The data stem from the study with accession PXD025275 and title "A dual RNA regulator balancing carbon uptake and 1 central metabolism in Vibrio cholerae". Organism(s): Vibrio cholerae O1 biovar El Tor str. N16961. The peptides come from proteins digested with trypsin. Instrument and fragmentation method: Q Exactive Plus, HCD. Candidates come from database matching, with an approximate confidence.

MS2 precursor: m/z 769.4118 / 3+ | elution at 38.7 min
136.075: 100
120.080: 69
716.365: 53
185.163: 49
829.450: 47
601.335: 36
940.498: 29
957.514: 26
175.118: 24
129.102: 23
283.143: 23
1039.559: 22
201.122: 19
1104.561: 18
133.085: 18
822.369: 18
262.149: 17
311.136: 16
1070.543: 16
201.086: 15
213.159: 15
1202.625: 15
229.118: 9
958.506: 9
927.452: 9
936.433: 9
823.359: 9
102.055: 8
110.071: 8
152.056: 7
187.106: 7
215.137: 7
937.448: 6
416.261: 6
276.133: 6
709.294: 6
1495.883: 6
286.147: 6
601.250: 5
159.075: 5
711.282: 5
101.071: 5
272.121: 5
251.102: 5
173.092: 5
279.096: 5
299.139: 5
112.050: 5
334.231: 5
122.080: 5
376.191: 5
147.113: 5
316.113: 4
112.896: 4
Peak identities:
- y1, 175.118
- y3, 416.261
- y5, 601.335
- y6, 716.365
- y7, 829.450
- y8, 957.514
- y9, 1104.561
- b9, 940.498
- b10, 1039.559
- b11, 1202.625
- y2-NH3, 286.147
- b17-NH3++, 937.448
- LD-CO internal, 201.122
- LD internal, 229.118
- VGD internal, 272.121
- FQ internal, 276.133
- YF-CO internal, 283.143
- YF internal, 311.136
- imm Q, 101.071
- imm E, 102.055
- imm F, 120.080
- imm Y, 136.075
Assignment: KLNELAVGDVYFQLDGQIQR (prob. 90%)
Formula: C103H164N28O32; Matched intensity: 64%; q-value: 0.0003; From protein: Transcriptional regulator, AraC/XylS family (VC_A1074, Q9KKM9); Position in protein: 116-135